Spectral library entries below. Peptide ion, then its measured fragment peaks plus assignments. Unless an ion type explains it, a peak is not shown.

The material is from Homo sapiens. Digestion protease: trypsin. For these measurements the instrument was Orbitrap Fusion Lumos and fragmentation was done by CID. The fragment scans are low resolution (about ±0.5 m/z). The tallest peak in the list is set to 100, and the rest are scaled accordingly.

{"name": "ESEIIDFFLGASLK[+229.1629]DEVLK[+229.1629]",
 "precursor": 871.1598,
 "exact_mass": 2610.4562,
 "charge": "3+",
 "m_z": [376.18,489.31,490.23,588.53,595.43,695.44,731.06,759.61,816.05,832.39,833.59,889.75,890.36,963.47,1012.74,1020.84,1062.17,1077.31,1094.56,1109.71,1119.03,1133.92,1151.62],
 "relInt": [52,79,15,43,42,45,26,100,40,68,16,46,14,50,49,89,86,57,14,40,43,32,14],
 "ann": ["y_1","y_2","y_2 isotope","y_3","y_6++","y_8++","y_9++","y_10++","y_11++","y_5","y_5 isotope","y_12++","b_14++","y_13++ or b_8-H2O","b_16++","y_14++","b_17++","y_15++","b_9","b_18-H2O++","b_18++","y_16++","b_10"]}
P(correct): 99%

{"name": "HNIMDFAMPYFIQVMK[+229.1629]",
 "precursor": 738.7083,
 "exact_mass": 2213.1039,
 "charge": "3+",
 "m_z": [376.25,377.15,489.29,507.35,508.36,606.40,607.31,628.03,684.52,717.55,718.50,805.34,829.31,854.76,960.47,961.46],
 "relInt": [19,4,3,58,12,13,6,21,9,10,4,17,4,100,14,10],
 "ann": ["y_1","y_1 isotope","y_2-H2O","y_2","y_2 isotope","y_3","y_3 isotope","y_8++","b_11++","y_4-NH3","y_4-NH3 isotope","b_13++","b_7","b_14++","b_8","b_8 isotope"]}
P(correct): 99%

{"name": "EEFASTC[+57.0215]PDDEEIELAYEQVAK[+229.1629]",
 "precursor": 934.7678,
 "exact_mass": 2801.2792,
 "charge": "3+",
 "m_z": [376.25,377.28,447.29,448.28,459.22,477.14,546.37,547.23,657.34,674.44,675.38,785.41,803.44,804.53,825.22,966.51,967.65,1000.84,1037.55,1038.52,1163.69,1178.85,1190.27,1214.31,1523.51,1524.45,1652.74,1836.80],
 "relInt": [19,3,45,8,2,3,12,3,3,8,2,2,7,2,7,5,4,14,3,2,6,100,8,23,4,2,2,3],
 "ann": ["y_1","y_1 isotope","y_2","y_2 isotope","b_4-H2O","b_4","y_3","y_3 isotope","y_4-NH3","y_4","y_4 isotope","y_5-H2O","y_5","y_5 isotope","b_7","y_6","y_6 isotope","b_17++","y_7","y_7 isotope","y_18++","b_20++","y_19-H2O++","b_21++","b_13","b_13 isotope","b_14","b_16"]}
P(correct): 99%